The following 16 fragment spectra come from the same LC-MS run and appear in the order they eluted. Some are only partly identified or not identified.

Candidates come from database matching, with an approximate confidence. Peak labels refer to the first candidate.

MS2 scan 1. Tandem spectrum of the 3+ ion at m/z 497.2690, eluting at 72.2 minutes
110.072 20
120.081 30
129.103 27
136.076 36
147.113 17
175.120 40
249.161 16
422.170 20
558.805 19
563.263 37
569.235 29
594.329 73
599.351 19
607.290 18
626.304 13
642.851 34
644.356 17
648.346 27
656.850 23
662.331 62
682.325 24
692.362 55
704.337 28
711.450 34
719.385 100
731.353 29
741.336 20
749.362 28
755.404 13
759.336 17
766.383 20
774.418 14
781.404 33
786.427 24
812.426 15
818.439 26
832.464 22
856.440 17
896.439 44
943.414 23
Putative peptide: none found
Measured neutral mass: 1488.785 Da

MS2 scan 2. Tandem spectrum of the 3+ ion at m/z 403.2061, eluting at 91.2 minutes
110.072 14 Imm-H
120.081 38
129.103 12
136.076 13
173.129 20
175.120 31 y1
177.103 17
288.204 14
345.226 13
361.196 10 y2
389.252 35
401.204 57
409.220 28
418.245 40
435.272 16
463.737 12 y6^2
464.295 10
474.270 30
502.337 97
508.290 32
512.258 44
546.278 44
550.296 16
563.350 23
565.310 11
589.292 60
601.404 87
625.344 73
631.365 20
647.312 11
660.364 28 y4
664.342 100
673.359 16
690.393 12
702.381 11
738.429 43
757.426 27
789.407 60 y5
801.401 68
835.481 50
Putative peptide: SPPHEWIWR (fairly high)
Mods: none
Precursor mass error: +2.5 ppm
Share of listed intensity explained: 12%
Measured neutral mass: 1206.596 Da
Order not fixed by the main ion series: S1-P3, W6-I7

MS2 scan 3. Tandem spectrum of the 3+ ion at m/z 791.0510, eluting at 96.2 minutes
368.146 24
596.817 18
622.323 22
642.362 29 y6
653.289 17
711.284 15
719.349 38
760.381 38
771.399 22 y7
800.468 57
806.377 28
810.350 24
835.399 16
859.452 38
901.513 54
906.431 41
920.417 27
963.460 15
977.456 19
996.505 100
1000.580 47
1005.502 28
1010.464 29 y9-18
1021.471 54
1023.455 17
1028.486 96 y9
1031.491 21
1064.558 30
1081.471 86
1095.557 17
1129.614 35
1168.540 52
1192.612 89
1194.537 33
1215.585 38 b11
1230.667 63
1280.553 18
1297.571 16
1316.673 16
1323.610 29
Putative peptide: FSVLARPGEEEQPC(+57.02)EPLEAGR (low)
Measured neutral mass: 2370.131 Da

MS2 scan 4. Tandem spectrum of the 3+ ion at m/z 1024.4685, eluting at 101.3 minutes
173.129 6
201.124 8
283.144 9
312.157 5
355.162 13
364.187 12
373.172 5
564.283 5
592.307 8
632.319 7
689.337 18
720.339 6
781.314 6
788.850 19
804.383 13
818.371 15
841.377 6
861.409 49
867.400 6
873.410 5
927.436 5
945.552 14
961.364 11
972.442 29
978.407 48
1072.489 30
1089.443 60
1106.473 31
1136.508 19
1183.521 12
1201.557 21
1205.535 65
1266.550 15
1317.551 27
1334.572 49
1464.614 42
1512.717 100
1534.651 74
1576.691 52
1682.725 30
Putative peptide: unknown
Measured neutral mass: 3070.384 Da
Some peaks fit a peptide that may have been co-isolated: TVYFAEEVQC(+57.02)EGNSFHK, 2+, precursor 1022.96. Ions: 201.124 -> b2; 364.187 -> b3; 632.319 -> y5; 689.337 -> y6; 978.407 -> y8; 1106.473 -> y9; 1205.535 -> y10; 1334.572 -> y11; 1534.651 -> y13

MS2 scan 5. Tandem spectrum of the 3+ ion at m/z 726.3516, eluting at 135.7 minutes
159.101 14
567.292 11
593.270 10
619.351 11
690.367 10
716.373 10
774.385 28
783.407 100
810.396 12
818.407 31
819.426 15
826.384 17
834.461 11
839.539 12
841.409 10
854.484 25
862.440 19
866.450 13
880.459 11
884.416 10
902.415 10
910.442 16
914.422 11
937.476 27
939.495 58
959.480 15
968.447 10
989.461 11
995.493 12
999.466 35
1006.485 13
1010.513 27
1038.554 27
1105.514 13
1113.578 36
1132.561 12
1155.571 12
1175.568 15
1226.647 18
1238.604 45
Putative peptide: unknown
Measured neutral mass: 2176.033 Da

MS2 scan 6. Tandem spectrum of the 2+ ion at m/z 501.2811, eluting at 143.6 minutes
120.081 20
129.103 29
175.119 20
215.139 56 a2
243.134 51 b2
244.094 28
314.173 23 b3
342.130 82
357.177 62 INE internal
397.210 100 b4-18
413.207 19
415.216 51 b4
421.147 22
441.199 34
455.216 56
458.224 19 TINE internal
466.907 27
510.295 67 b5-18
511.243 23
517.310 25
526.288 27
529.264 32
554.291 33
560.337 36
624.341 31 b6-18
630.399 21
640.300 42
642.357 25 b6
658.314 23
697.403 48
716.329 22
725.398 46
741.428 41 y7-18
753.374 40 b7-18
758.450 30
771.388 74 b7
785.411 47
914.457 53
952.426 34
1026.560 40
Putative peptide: LEATINELV (medium)
Measured neutral mass: 1000.548 Da

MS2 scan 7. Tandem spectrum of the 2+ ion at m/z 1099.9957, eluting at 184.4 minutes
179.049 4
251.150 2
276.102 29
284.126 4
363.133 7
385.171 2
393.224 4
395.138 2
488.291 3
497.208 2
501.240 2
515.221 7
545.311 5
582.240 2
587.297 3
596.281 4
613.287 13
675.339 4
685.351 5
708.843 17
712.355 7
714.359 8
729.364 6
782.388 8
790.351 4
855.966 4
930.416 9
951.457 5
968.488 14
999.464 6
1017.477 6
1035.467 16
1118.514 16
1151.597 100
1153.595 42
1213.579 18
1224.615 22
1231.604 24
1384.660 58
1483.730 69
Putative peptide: unidentified
Measured neutral mass: 2197.977 Da

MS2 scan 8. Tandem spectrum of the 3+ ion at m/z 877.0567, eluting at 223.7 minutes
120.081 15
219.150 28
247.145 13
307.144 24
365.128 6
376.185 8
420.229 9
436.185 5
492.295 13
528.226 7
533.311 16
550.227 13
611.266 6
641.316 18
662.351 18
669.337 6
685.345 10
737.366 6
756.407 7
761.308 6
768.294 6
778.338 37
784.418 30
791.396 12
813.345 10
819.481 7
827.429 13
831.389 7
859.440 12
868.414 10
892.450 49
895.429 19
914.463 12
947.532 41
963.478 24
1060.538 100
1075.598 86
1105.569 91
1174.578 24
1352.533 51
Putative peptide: unknown
Measured neutral mass: 2628.148 Da

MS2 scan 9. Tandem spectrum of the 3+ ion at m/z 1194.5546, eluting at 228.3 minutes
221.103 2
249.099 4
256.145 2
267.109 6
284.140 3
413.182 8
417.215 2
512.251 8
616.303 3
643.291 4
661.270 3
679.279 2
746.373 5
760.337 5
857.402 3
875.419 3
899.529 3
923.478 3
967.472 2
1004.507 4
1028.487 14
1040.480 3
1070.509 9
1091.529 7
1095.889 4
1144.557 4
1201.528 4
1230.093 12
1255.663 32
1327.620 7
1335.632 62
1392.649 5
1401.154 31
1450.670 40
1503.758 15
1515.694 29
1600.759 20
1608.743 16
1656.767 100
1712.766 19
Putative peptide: unassigned
Measured neutral mass: 3580.642 Da

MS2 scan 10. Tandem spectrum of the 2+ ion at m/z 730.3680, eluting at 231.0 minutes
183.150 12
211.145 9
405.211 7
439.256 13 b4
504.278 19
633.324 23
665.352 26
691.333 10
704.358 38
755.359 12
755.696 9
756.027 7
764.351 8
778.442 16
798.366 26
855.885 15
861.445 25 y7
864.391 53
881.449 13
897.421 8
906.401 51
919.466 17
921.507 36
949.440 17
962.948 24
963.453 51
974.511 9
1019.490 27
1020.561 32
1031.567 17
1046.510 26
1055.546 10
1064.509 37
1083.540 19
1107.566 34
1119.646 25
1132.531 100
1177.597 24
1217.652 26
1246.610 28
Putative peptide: LLDPC(+57.02)AEMELLR (low) / PEKWMPRSAAMR (very low)
Another sequence also explains some of the peaks.
Measured neutral mass: 1458.721 Da

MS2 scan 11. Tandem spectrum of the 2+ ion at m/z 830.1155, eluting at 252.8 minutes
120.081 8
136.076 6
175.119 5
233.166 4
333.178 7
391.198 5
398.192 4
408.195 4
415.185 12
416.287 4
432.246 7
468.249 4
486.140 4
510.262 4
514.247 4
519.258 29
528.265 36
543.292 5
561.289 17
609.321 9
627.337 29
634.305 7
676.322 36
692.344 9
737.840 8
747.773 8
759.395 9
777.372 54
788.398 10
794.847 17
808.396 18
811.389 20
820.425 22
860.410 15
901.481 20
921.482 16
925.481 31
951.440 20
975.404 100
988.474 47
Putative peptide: no peptide assigned
Measured neutral mass: 1658.216 Da

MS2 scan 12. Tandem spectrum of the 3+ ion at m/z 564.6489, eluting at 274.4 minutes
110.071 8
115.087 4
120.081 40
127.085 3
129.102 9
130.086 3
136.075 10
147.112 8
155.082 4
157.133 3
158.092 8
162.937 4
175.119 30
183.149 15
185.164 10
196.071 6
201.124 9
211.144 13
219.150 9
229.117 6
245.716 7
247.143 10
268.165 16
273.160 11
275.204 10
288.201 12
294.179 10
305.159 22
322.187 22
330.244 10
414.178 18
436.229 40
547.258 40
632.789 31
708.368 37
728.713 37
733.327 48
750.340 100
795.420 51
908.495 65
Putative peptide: unidentified
Measured neutral mass: 1690.925 Da

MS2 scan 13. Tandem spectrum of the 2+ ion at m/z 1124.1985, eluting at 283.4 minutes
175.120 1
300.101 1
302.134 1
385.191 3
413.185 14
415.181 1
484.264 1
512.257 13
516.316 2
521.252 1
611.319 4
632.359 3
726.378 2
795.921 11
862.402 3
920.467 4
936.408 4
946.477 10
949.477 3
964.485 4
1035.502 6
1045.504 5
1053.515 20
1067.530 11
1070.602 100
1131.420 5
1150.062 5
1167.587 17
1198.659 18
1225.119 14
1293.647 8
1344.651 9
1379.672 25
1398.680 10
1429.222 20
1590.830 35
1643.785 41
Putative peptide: unassigned
Measured neutral mass: 2246.382 Da

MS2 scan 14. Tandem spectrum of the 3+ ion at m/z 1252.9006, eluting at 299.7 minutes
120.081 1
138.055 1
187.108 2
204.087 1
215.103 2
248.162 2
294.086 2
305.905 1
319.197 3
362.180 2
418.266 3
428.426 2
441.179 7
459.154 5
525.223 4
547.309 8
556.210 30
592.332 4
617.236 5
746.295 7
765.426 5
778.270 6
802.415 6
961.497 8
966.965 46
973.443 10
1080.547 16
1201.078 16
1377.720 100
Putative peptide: unidentified
Measured neutral mass: 3755.680 Da

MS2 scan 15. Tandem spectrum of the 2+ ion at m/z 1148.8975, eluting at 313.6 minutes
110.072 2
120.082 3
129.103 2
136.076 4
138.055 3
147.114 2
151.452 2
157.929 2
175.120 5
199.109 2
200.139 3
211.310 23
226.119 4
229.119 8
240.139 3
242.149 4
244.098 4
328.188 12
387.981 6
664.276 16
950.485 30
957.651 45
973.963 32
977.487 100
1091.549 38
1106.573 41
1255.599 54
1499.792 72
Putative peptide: no peptide assigned
Measured neutral mass: 2295.780 Da

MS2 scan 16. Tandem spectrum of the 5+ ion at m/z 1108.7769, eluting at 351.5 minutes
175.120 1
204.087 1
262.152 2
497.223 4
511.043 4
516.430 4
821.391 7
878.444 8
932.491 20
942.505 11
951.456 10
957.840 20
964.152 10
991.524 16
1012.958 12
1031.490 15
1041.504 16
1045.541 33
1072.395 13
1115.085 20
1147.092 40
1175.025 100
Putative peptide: no peptide assigned
Measured neutral mass: 5538.848 Da

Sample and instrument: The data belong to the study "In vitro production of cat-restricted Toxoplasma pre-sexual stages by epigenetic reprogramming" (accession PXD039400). The study covers Homo sapiens and Toxoplasma gondii RH. Recorded for this sample: strain: RH AP2XII-1 mAID / AP2XI-2 mAID; material: infected human foreskin fibroblast cells; genotype: AP2XII-1 and AP2XI-2 conditional double knockdown (auxin-inducible degron); treatment: indole-3-acetic acid (AP2 depletion); time: 48 h; medium: DMEM with 10% fetal bovine serum. Proteolysis was carried out with trypsin. Instrument of acquisition: Q Exactive HF.